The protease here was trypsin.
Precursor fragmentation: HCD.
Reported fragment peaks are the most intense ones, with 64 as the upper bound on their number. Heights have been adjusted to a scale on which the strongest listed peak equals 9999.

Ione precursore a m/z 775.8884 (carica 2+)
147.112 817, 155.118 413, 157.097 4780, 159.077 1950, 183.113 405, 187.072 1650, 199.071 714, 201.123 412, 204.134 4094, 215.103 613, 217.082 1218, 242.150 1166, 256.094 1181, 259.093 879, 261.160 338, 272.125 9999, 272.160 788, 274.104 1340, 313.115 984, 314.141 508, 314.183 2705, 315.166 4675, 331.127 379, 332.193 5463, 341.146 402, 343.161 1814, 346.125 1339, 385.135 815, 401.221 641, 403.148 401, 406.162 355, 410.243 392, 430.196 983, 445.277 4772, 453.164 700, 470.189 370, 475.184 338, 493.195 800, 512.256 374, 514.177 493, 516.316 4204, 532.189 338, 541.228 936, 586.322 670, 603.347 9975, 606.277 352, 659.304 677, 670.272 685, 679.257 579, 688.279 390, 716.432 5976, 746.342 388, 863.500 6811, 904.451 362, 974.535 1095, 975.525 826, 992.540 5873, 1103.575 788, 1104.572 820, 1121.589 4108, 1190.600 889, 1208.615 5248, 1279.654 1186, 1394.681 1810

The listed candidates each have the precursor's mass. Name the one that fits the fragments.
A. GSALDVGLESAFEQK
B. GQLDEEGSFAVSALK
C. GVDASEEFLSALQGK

Answer: C

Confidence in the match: 0.99
Explained peaks: {"y1": 147.112, "b2": 157.097, "internal-AS": 159.077, "internal-LS-H2O": 183.113, "internal-DA": 187.072, "internal-SE-H2O": 199.071, "internal-LS": 201.123, "y2": 204.134, "internal-VD": 215.103, "internal-SE": 217.082, "internal-LQ": 242.150, "internal-DAS-H2O": 256.094, "internal-EE": 259.093, "internal-FL": 261.160, "b3": 272.125, "internal-LSA": 272.160, "internal-DAS": 274.104, "y3-H2O": 314.183, "y3-NH3": 315.166, "y3": 332.193, "b4": 343.161, "internal-SEE": 346.125, "internal-DASE": 403.148, "internal-EEF": 406.162, "b5": 430.196, "y4": 445.277, "internal-SEEF": 493.195, "y5": 516.316, "b6-H2O": 541.228, "y6-NH3": 586.322, "y6": 603.347, "b7-H2O": 670.272, "b7": 688.279, "y7": 716.432, "y8": 863.500, "y9-H2O": 974.535, "y9-NH3": 975.525, "y9": 992.540, "y10-H2O": 1103.575, "y10-H2O 13C": 1104.572, "y10": 1121.589, "y11-H2O": 1190.600, "y11": 1208.615, "y12": 1279.654, "y13": 1394.681}